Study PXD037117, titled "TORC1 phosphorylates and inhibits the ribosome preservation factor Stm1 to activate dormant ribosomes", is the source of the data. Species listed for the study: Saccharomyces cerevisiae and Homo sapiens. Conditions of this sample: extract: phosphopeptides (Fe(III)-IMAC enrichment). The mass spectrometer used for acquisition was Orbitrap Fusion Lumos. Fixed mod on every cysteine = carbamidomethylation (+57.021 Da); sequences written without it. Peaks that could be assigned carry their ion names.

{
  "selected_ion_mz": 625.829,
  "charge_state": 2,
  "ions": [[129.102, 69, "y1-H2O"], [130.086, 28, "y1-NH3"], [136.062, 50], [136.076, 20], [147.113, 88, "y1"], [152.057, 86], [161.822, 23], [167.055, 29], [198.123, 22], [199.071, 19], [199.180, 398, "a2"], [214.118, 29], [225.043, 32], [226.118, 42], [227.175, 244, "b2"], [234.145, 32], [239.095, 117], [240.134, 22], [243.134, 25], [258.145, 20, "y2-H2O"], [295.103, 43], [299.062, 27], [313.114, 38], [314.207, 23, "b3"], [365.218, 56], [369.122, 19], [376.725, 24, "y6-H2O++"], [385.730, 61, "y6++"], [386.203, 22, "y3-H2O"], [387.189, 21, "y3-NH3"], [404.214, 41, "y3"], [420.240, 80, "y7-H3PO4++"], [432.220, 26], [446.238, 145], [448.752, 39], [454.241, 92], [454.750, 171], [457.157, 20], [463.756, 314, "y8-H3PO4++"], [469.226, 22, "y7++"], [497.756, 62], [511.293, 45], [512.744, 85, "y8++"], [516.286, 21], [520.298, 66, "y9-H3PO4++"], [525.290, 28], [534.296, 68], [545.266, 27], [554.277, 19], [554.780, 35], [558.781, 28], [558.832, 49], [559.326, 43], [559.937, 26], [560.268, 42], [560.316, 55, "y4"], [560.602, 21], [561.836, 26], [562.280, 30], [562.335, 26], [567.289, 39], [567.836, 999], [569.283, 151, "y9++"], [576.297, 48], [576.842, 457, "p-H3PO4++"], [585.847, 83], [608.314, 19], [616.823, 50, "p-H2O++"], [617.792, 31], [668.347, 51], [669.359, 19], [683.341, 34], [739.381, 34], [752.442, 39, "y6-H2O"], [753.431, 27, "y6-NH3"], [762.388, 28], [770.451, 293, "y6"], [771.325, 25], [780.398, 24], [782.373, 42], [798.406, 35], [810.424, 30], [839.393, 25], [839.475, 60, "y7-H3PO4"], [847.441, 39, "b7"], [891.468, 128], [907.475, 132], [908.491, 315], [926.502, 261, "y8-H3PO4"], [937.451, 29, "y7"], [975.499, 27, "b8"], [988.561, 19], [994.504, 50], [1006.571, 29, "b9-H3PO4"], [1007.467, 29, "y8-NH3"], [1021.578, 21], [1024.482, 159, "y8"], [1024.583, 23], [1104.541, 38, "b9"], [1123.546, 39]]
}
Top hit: LLSS(+79.97)PLRQEK
Est. probability: 0.99
Also possible: none
Mods: phosphorylation on S4; Molecular formula: C51H92N15O19P; Residues whose order the peaks leave open: P5-L6